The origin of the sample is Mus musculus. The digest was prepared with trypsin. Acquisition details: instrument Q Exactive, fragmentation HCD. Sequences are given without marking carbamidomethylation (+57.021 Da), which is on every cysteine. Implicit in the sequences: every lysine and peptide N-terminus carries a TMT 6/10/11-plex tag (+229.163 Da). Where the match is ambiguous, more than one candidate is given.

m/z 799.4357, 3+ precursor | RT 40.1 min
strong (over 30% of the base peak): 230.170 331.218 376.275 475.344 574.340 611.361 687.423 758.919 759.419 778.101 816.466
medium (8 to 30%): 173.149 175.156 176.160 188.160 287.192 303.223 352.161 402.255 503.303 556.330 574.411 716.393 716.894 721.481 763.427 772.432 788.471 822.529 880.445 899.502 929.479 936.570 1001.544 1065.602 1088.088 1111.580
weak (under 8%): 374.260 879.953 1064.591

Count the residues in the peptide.
A total of 17 residues.

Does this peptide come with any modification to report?
Yes - oxidation on M7.

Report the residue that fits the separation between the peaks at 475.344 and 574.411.
Between the peaks lies a gap of 99.067, matching valine (V), for which the residue mass is 99.068.

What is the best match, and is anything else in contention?
* TATALEM(+15.99)PDRENTFVVK: secure, 99%

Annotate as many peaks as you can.
230.170  intact tag
303.223  a1
331.218  b1
374.260  a2
376.275  y1
402.255  b2
475.344  y2
503.303  b3
556.330  b4-H2O
574.340  b4
574.411  y3
611.361  y8^2+
687.423  b5
721.481  y4
778.101  precursor-CH4SO^3+
788.471  a6
816.466  b6
822.529  y5
899.502  b7-CH4SO
936.570  y6
1111.580  b9-CH4SO

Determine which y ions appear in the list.
y1, y2, y3, y4, y5, y6 and y8.

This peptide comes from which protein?
SH2B adapter protein 1 (Sh2b1, Q91ZM2), residues 331 to 347.

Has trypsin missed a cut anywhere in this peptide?
1 found, after R10.

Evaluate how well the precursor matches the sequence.
Referenced to the computed m/z of 799.4347, the error is +1.2 ppm.